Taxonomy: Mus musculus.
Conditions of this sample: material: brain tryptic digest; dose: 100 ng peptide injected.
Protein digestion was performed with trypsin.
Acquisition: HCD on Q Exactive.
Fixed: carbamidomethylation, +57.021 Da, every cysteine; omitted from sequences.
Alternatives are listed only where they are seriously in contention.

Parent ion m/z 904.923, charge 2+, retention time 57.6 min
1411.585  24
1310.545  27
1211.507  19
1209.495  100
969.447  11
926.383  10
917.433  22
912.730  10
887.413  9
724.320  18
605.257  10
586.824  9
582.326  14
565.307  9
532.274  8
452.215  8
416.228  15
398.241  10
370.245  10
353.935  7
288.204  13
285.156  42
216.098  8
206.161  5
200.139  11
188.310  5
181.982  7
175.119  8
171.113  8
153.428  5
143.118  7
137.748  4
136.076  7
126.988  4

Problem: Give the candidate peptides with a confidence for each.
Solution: GLNLTTPGESDGFCANR
How sure: 99%
Competing matches: none

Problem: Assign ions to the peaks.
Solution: 175.119: y1 | 724.320: y6 | 926.383: y8 | 1209.495: y11 | 605.257: y11^2+ | 1310.545: y12 | 1411.585: y13 | 171.113: b2 | 285.156: b3 | 398.241: b4 | 582.326: b6-H2O | 143.118: a2 | 370.245: a4

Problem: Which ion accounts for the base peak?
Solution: m/z 1209.495 is identified as y11, representing the last 11 residues (PGESDGFCANR), charge 1+.